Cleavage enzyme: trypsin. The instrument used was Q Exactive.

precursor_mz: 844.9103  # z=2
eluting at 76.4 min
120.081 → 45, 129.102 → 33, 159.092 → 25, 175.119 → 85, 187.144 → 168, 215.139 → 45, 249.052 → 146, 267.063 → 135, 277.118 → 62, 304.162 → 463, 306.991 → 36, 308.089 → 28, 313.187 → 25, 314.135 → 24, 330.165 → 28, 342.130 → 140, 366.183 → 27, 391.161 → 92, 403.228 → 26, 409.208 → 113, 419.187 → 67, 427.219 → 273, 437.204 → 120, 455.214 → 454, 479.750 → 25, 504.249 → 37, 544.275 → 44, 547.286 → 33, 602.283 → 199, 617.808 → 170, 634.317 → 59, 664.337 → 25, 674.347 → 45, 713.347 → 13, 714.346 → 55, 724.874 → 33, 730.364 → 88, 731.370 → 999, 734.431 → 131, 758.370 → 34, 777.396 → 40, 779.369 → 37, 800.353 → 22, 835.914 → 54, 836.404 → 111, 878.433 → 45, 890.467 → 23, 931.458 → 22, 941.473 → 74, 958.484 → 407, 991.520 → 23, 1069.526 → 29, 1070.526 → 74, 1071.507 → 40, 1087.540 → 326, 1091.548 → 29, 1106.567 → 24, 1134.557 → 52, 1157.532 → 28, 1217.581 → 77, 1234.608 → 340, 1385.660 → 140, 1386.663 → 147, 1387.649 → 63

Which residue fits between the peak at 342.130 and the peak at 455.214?
They sit 113.084 apart, and that matches leucine or isoleucine (L/I) (residue mass 113.084).

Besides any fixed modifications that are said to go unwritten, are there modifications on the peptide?
Yep: cyclisation to pyroglutamate on the N-terminus.

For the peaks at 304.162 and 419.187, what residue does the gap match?
The step is 115.025; aspartate (D) has residue mass 115.027 and matches it.

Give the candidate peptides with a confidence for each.
[Gln->pyro-Glu]-QETIFENLPSKDER - 99%

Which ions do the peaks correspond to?
120.08 = Imm-F | 175.12 = y1 | 187.14 = internal TI-CO | 215.14 = internal TI | 277.12 = internal FE | 304.16 = y2 | 313.19 = internal PSK | 314.14 = a3 | 342.13 = b3 | 391.16 = internal FEN | 419.19 = y3 | 427.22 = a4 | 437.20 = b4-H2O | 455.21 = b4 | 479.75 = y8^2 | 504.25 = internal IFEN | 544.28 = y9^2 | 547.29 = y4 | 602.28 = b5 | 617.81 = y10^2 | 634.32 = y5 | 674.35 = y11^2 | 714.35 = y6-NH3 | 724.87 = y12^2 | 731.37 = y6 | 835.91 = prec-H2O^2 | 836.40 = prec-NH3^2 | 941.47 = y8-NH3 | 1069.53 = y9-H2O | 1087.54 = y9 | 1217.58 = y10-NH3 | 1234.61 = y10 | 1385.66 = b12 | 1386.66 = b12 M+1

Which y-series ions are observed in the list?
y1, y2, y3, y4, y5, y6, y8, y9, y10, y11 and y12.

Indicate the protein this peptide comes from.
Serotransferrin (TF, P19134, Oryctolagus cuniculus), residues 226 to 239 (other genes whose proteins hold it: 1).